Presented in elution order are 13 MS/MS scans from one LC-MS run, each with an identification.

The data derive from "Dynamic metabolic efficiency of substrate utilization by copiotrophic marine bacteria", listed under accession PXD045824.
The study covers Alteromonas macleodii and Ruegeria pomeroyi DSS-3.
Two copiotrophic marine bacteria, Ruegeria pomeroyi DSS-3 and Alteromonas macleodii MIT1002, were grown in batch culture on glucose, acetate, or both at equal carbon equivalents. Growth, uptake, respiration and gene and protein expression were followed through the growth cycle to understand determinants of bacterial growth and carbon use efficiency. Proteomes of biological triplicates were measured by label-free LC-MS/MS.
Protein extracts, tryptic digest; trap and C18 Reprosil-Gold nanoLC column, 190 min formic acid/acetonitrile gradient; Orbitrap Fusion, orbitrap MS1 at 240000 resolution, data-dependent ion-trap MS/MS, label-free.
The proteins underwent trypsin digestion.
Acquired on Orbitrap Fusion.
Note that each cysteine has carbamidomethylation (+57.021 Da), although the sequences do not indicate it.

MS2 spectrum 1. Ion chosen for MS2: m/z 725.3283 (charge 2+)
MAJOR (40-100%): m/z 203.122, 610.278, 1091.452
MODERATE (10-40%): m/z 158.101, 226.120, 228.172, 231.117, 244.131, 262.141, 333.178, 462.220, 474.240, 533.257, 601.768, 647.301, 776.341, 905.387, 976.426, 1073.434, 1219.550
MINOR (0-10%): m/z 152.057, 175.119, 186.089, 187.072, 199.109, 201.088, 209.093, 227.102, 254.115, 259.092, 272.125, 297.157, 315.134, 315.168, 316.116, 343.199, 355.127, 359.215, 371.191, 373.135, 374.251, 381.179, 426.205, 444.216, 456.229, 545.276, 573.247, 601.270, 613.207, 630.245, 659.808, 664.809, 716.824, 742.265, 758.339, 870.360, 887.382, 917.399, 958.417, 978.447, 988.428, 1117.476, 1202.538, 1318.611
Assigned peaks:
m/z 262.141: y2 +DK
m/z 333.178: y3 +A
m/z 462.220: y4 +E
m/z 533.257: y5 +A
m/z 647.301: y6 +N
m/z 776.341: y7 +E
m/z 905.387: y8 +E
m/z 976.426: y9 +A
m/z 1091.452: y10 +D
m/z 1219.550: y11 +K
m/z 610.278: y11++
m/z 1318.611: y12 +V
m/z 659.808: y12++
m/z 231.117: b2 +MV
m/z 359.215: b3 +K
m/z 474.240: b4 +D
m/z 545.276: b5 +A
m/z 917.399: b8 +EEN
m/z 988.428: b9 +A
m/z 1117.476: b10 +E
m/z 244.131: y2-H2O
m/z 315.168: y3-H2O
m/z 444.216: y4-H2O
m/z 758.339: y7-H2O
m/z 887.382: y8-H2O
m/z 958.417: y9-H2O
m/z 1073.434: y10-H2O
m/z 601.270: y11-H2O++
m/z 601.768: y11-NH3++
m/z 456.229: b4-H2O
m/z 203.122: a2
m/z 716.824: p-NH3++
m/z 186.089: int(NA)
m/z 187.072: int(DA)
m/z 201.088: int(AE)
m/z 228.172: int(VK)
m/z 254.115: int(AEA-H2O)
m/z 259.092: int(EE)
m/z 272.125: int(AEA)
m/z 316.116: int(DAE)
m/z 343.199: int(VKD)
m/z 355.127: int(EEN-H2O)
m/z 373.135: int(EEN)
Top hit: MVKDAEENAEADK
Confidence: very strong, 99%
Other contenders: none found
Modified residues: none; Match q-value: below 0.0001

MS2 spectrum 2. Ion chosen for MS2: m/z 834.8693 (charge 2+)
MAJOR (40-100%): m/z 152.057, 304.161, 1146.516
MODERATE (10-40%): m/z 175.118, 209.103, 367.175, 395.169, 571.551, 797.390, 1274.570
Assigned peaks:
m/z 175.118: y1 +R
m/z 304.161: y2 +E
m/z 797.390: y7
m/z 1146.516: y10 +GEY
m/z 1274.570: y11 +Q
m/z 395.169: b4
m/z 367.175: a4
m/z 209.103: int(AH)
Top hit: ADAHQGEYVAAHDER
Confidence: strong, 90%
Other contenders: none found
Modified residues: none; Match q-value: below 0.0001

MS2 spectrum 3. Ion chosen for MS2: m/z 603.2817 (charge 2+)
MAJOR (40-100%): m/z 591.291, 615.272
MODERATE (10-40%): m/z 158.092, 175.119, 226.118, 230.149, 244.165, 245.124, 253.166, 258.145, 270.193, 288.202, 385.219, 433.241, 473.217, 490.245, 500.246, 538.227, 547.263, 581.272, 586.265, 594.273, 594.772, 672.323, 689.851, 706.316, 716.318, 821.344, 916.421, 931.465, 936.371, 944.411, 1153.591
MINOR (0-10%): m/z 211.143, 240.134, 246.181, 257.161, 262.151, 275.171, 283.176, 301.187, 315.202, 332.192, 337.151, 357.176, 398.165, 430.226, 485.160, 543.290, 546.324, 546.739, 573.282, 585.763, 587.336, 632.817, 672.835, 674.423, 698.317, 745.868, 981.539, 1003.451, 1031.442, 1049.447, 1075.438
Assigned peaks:
m/z 175.119: y1 +R
m/z 262.151: y2 +S
m/z 490.245: y4 +PM
m/z 591.291: y5 +T
m/z 706.316: y6 +D
m/z 821.344: y7 +D
m/z 936.371: y8 +D
m/z 546.739: y9++ +R
m/z 270.193: b2 +LR
m/z 385.219: b3 +D
m/z 500.246: b4 +D
m/z 615.272: b5 +D
m/z 716.318: b6 +T
m/z 944.411: b8 +PM
m/z 1031.442: b9 +S
m/z 158.092: y1-NH3
m/z 245.124: y2-NH3
m/z 473.217: y4-NH3
m/z 573.282: y5-H2O
m/z 1075.438: y9-NH3
m/z 538.227: y9-NH3++
m/z 253.166: b2-NH3
m/z 916.421: a8
m/z 1003.451: a9
m/z 594.273: p-H2O++
m/z 594.772: p-NH3++
Top hit: LRDDDTPMSR
Confidence: very strong, 99%
Other contenders: none found
Modified residues: none; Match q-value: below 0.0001

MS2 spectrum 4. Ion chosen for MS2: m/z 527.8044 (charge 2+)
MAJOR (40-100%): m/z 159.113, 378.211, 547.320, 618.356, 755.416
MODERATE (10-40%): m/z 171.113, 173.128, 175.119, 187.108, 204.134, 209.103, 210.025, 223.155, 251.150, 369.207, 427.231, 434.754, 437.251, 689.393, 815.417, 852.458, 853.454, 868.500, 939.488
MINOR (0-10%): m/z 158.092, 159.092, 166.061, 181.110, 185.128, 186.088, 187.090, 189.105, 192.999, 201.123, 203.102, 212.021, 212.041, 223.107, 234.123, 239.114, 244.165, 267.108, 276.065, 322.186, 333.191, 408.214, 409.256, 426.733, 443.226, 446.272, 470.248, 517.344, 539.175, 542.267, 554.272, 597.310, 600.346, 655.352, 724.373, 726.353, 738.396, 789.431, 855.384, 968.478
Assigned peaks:
m/z 175.119: y1 +R
m/z 446.272: y4 +ASI
m/z 547.320: y5 +T
m/z 618.356: y6 +A
m/z 755.416: y7 +H
m/z 378.211: y7++
m/z 868.500: y8 +L
m/z 434.754: y8++
m/z 187.108: b2 +SV
m/z 437.251: b4 +LH
m/z 158.092: y1-NH3
m/z 600.346: y6-H2O
m/z 369.207: y7-H2O++
m/z 159.113: a2
m/z 409.256: a4
m/z 173.128: int(SI-CO)
m/z 181.110: int(HA-CO)
m/z 201.123: int(SI)
m/z 209.103: int(HA)
m/z 223.155: int(LH-CO)
m/z 251.150: int(LH)
m/z 322.186: int(LHA)
Top hit: SVLHATASIR
Confidence: very strong, 99%
Other contenders: none found
Modified residues: none; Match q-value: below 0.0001

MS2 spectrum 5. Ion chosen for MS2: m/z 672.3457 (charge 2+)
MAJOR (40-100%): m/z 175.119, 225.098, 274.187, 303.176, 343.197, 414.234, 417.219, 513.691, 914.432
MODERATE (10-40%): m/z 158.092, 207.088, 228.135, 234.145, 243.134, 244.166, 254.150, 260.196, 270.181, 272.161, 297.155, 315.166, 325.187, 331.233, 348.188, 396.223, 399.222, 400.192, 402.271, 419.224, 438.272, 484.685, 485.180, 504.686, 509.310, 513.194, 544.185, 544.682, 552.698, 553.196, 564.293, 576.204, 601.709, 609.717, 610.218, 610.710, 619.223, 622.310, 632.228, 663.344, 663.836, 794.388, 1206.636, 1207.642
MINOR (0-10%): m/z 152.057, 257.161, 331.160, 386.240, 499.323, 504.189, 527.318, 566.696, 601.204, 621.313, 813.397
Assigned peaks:
m/z 234.145: y2 +SK
m/z 348.188: y3 +N
m/z 419.224: y4 +A
m/z 1206.636: y12
m/z 225.098: b2 +HS
m/z 331.160: y3-NH3
m/z 207.088: b2-H2O
m/z 663.344: p-H2O++
m/z 663.836: p-NH3++
m/z 1207.642: y12 M+1
Top hit: HSTNSLTAIANSK
Confidence: strong, 90%
Other contenders: none found
Modified residues: none; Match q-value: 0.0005

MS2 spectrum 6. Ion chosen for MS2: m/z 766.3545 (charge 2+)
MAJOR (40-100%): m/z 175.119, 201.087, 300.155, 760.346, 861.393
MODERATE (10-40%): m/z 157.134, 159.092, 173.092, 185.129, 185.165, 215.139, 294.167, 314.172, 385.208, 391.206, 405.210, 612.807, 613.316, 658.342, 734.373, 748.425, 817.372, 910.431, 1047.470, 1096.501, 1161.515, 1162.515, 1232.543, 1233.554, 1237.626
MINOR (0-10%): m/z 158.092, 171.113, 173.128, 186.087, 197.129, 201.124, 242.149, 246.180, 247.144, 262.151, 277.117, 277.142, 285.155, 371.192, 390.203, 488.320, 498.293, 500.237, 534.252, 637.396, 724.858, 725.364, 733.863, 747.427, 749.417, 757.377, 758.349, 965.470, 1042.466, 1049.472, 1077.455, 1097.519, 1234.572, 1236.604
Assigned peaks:
m/z 175.119: y1 +R
m/z 405.210: y3 +TE
m/z 534.252: y4 +E
m/z 760.346: y6 +PE
m/z 861.393: y7 +T
m/z 1047.470: y8 +W
m/z 1161.515: y9 +N
m/z 1232.543: y10 +A
m/z 201.087: b2 +AE
m/z 300.155: b3 +V
m/z 371.192: b4 +A
m/z 158.092: y1-NH3
m/z 173.092: a2
m/z 171.113: int(VA)
m/z 186.087: int(AN)
m/z 285.155: int(VAN)
m/z 159.092: immonium W
m/z 1162.515: y9 M+1
m/z 1233.554: y10 M+1
Top hit: AEVANWTPEETER
Confidence: very strong, 99%
Other contenders: none found
Modified residues: none; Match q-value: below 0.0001

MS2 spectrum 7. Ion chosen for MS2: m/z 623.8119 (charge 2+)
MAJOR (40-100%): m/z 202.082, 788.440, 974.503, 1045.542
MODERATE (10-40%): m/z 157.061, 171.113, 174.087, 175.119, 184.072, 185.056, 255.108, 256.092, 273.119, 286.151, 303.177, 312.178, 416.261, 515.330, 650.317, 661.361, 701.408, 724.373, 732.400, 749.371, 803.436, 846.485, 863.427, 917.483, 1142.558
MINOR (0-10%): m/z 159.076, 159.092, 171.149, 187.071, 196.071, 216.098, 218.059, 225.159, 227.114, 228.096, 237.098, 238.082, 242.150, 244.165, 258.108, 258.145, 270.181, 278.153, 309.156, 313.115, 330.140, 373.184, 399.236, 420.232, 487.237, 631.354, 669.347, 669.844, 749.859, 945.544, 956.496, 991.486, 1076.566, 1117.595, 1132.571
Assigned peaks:
m/z 175.119: y1 +R
m/z 303.177: y2 +Q
m/z 416.261: y3 +I
m/z 515.330: y4 +V
m/z 701.408: y5 +W
m/z 788.440: y6 +S
m/z 917.483: y7 +E
m/z 974.503: y8 +G
m/z 1045.542: y9 +A
m/z 1132.571: y10 +S
m/z 202.082: b2 +NS
m/z 273.119: b3 +A
m/z 330.140: b4 +G
m/z 286.151: y2-NH3
m/z 399.236: y3-NH3
m/z 956.496: y8-H2O
m/z 184.072: b2-H2O
m/z 185.056: b2-NH3
m/z 255.108: b3-H2O
m/z 256.092: b3-NH3
m/z 313.115: b4-NH3
m/z 174.087: a2
m/z 159.076: int(SA)
m/z 187.071: int(GE)
m/z 216.098: int(SAG)
m/z 242.150: int(IQ)
m/z 258.108: int(AGE)
m/z 373.184: int(SWV)
m/z 159.092: immonium W
Top hit: NSAGESWVIQR
Confidence: very strong, 99%
Other contenders: none found
Modified residues: none; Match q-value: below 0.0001
Probable second peptide in the scan: VAVVCGYGDVGKGSAASLR (3+), giving b2 171.113, b3 270.181, y7 661.361, y10 945.544, y12 1117.595

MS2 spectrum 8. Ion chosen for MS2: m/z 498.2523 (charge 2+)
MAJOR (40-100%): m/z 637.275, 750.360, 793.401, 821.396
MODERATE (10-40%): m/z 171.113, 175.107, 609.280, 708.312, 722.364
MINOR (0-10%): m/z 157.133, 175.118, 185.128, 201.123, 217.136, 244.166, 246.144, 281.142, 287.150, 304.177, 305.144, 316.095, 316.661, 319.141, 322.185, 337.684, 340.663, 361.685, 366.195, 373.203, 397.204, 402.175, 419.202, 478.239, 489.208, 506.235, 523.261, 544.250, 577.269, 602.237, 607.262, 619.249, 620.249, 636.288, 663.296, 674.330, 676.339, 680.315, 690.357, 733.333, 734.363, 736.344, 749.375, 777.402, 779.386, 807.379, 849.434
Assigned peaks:
m/z 175.107: y2 +VG
m/z 246.144: y3 +A
m/z 304.177: b2 +FR
m/z 419.202: b3 +D
m/z 506.235: b4 +S
m/z 637.275: b5 +M
m/z 319.141: b5++
m/z 750.360: b6 +I
m/z 821.396: b7 +A
m/z 287.150: b2-NH3
m/z 402.175: b3-NH3
m/z 489.208: b4-NH3
m/z 620.249: b5-NH3
m/z 733.333: b6-NH3
m/z 478.239: a4
m/z 609.280: a5
m/z 722.364: a6
m/z 793.401: a7
m/z 157.133: int(IA-CO)
m/z 171.113: int(AV)
m/z 185.128: int(IA)
Top hit: FRDSMIAVG
Confidence: very strong, 99%
Other contenders: none found
Modified residues: none; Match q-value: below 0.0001

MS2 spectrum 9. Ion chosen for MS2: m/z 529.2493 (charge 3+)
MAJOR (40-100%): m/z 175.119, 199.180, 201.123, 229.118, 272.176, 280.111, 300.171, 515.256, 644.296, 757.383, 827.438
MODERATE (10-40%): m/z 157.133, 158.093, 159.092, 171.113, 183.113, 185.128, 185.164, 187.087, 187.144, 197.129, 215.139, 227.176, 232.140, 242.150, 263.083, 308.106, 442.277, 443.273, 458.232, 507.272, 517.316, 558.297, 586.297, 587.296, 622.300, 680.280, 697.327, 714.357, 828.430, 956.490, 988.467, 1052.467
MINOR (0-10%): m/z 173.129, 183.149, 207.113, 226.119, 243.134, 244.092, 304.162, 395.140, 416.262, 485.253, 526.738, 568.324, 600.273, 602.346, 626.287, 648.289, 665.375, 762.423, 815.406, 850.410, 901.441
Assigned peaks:
m/z 507.272: y4
m/z 622.300: y5 +D
m/z 850.410: y7 +DL
m/z 1052.467: y9 +SD
m/z 526.738: y9++
m/z 600.273: y10++ +F
m/z 227.176: b2 +LI
m/z 443.273: y4-CH4SO
m/z 558.297: y5-CH4SO
m/z 901.441: y8-CH4SO
m/z 988.467: y9-CH4SO
m/z 199.180: a2
Top hit: LICFSDDLDGM[+15.9949]RK
Confidence: strong, 90%
Other contenders: none found
Modified residues: oxidation on M11; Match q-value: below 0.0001
Probable second peptide in the scan: VELQTFYR (2+), giving y1 175.119, b2 229.118, y3 485.253, y4 586.297, y5 714.357, y6 827.438, y7 956.490

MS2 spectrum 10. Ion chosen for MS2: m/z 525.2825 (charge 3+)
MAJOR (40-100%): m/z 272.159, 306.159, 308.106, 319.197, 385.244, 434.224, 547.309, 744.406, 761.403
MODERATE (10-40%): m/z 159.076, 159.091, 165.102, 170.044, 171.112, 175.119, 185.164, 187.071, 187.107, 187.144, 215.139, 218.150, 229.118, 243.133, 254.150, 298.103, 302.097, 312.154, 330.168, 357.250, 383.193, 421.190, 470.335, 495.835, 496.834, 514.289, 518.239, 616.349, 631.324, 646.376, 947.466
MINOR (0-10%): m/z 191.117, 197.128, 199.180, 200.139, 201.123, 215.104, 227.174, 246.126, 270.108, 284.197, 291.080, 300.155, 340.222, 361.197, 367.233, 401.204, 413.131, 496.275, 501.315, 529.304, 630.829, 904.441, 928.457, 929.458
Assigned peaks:
m/z 218.150: y2 +AK
m/z 319.197: y3 +T
m/z 434.224: y4 +D
m/z 547.309: y5 +L
m/z 646.376: y6 +V
m/z 761.403: y7 +D
m/z 947.466: y9 +GE
m/z 215.139: b2 +IT
m/z 272.159: b3 +G
m/z 385.244: b4 +L
m/z 928.457: b9
m/z 200.139: y2-H2O
m/z 201.123: y2-NH3
m/z 929.458: y9-H2O
m/z 197.128: b2-H2O
m/z 254.150: b3-H2O
m/z 367.233: b4-H2O
m/z 187.144: a2
m/z 357.250: a4
m/z 159.076: int(TG)
m/z 171.112: int(GL)
m/z 187.071: int(EG)
m/z 187.107: int(DV-CO)
m/z 199.180: int(LL-CO)
m/z 215.104: int(DV)
m/z 227.174: int(LL)
m/z 229.118: int(LD)
m/z 243.133: int(LE)
m/z 284.197: int(GLL)
m/z 300.155: int(LEG)
m/z 302.097: int(GED)
m/z 312.154: int(LDT-H2O)
m/z 330.168: int(LDT)
m/z 401.204: int(LDTA)
Top hit: ITGLLEGEDVLDTAK
Confidence: very strong, 98%
Other contenders: none found
Modified residues: none; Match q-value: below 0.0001
Probable second peptide in the scan: FCIIPDMR (2+), giving y1 175.119, y2 306.159, b2 308.106, b3 421.190, y4 518.239, b5 631.324, y6 744.406, y7 904.441

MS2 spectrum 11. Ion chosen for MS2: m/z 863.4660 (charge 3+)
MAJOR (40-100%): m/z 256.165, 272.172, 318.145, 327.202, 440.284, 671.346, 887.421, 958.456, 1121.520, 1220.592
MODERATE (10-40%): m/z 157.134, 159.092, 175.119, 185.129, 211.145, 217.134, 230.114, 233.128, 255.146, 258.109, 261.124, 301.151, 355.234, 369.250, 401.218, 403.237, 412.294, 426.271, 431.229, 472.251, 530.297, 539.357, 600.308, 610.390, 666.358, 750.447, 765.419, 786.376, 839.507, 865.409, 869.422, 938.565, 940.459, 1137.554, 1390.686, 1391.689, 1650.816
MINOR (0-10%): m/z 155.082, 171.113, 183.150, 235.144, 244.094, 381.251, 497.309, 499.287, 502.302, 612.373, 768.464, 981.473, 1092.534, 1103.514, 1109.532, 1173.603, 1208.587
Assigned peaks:
m/z 175.119: y1 +R
m/z 272.172: y2 +P
m/z 401.218: y3 +E
m/z 472.251: y4 +A
m/z 600.308: y5 +Q
m/z 671.346: y6 +A
m/z 786.376: y7 +D
m/z 887.421: y8 +T
m/z 958.456: y9 +A
m/z 1121.520: y10 +Y
m/z 1220.592: y11 +V
m/z 1390.686: y13 +GI
m/z 1650.816: y15 +PY
m/z 256.165: b3 +AAL
m/z 327.202: b4 +A
m/z 440.284: b5 +L
m/z 539.357: b6 +V
m/z 610.390: b7 +A
m/z 768.464: b9 +TG
m/z 839.507: b10 +A
m/z 938.565: b11 +V
m/z 255.146: y2-NH3
m/z 869.422: y8-H2O
m/z 940.459: y9-H2O
m/z 1103.514: y10-H2O
m/z 981.473: y19-NH3++
m/z 750.447: b9-H2O
m/z 412.294: a5
m/z 157.134: int(AL-CO)
m/z 171.113: int(VA)
m/z 185.129: int(AL)
m/z 230.114: int(ATG)
m/z 233.128: int(PY-CO)
m/z 261.124: int(PY)
m/z 301.151: int(ATGA)
m/z 318.145: int(PYG)
m/z 355.234: int(ALVA)
m/z 369.250: int(ALAL)
m/z 431.229: int(AVPY)
m/z 530.297: int(PYGIV)
m/z 1391.689: y13 M+1
Top hit: AALALVATGAVPYGIVYATDAQAEPR
Confidence: strong, 90%
Other contenders: none found
Modified residues: none; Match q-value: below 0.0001
Probable second peptide in the scan: VPDQPDNVVQPFIDQEVGLYASR (3+), giving y6 666.358, b8 865.409, b10 1092.534, y10 1137.554

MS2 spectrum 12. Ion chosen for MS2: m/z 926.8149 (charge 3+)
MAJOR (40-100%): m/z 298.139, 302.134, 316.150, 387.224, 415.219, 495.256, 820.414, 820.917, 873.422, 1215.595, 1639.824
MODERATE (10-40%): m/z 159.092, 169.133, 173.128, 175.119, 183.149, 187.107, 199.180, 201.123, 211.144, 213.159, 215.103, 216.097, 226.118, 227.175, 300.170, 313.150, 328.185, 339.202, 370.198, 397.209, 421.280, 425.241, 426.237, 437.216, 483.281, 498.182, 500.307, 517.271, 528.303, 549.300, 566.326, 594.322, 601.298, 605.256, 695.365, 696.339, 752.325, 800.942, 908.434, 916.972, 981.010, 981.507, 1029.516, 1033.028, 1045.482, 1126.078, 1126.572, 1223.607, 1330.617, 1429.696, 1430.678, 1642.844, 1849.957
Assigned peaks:
m/z 605.256: y5
m/z 752.325: y6 +F
m/z 908.434: y7 +R
m/z 1045.482: y8 +H
m/z 1215.595: y10 +GI
m/z 1330.617: y11 +D
m/z 1429.696: y12 +V
m/z 1639.824: y14 +PL
m/z 820.414: y14++
m/z 1849.957: y16 +PL
m/z 1033.028: y18++ +SQ
m/z 1126.078: y19++ +W
m/z 201.123: b2 +LS
m/z 316.150: b3 +D
m/z 415.219: b4 +V
m/z 528.303: b5 +L
m/z 916.972: y16-NH3++
m/z 981.010: y17-NH3++
m/z 298.139: b3-H2O
m/z 397.209: b4-H2O
m/z 173.128: a2
m/z 387.224: a4
m/z 500.307: a5
m/z 183.149: int(PL-CO)
m/z 187.107: int(DV-CO)
m/z 211.144: int(PL)
m/z 213.159: int(VL)
m/z 215.103: int(DV)
m/z 216.097: int(SQ)
m/z 226.118: int(QP)
m/z 300.170: int(LW)
m/z 302.134: int(SDV)
m/z 313.150: int(SQP)
m/z 328.185: int(DVL)
m/z 339.202: int(QPL)
m/z 421.280: int(PLPL)
m/z 425.241: int(PLVD)
m/z 426.237: int(SQPL)
m/z 159.092: immonium W
m/z 820.917: y14++ M+1
m/z 981.507: y17-NH3++ M+1
m/z 1126.572: y19++ M+1
Top hit: LSDVLWSQPLPLVDGIHRFPQEMT
Confidence: very strong, 99%
Other contenders: none found
Modified residues: none; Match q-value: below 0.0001

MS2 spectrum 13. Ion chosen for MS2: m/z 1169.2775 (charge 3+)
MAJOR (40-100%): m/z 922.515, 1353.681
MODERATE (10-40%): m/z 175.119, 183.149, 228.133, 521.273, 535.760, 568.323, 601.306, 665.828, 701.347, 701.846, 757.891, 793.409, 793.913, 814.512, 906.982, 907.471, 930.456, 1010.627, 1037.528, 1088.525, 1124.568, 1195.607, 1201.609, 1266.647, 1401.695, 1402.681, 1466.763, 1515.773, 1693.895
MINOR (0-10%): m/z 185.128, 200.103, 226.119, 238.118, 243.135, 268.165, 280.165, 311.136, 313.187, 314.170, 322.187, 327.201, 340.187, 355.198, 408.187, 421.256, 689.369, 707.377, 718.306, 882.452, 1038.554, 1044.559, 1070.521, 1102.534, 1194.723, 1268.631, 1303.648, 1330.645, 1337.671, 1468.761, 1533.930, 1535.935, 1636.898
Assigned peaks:
m/z 175.119: y1 +R
m/z 322.187: y2 +F
m/z 421.256: y3 +V
m/z 568.323: y4 +F
m/z 922.515: y8
m/z 1124.568: y10 +SD
m/z 1195.607: y11 +A
m/z 1266.647: y12 +A
m/z 1353.681: y13 +S
m/z 1466.763: y14 +I
m/z 1693.895: y17 +GGL
m/z 930.456: b8
m/z 1088.525: b10 +SA
m/z 1201.609: b11 +L
m/z 1330.645: b12 +E
m/z 1401.695: b13 +A
m/z 1044.559: y21-NH3++
m/z 1070.521: b10-H2O
m/z 185.128: int(AL)
m/z 200.103: int(AQ)
m/z 228.133: int(QV)
m/z 243.135: int(LE)
m/z 313.187: int(IAQ)
m/z 314.170: int(ALE)
m/z 327.201: int(VGGL)
m/z 355.198: int(PTGV)
m/z 718.306: int(PFETQD)
Top hit: VPFETQDLSALEAIAQVGGLISAASDPTGVFVFR
Confidence: very strong, 98%
Other contenders: none found
Modified residues: none; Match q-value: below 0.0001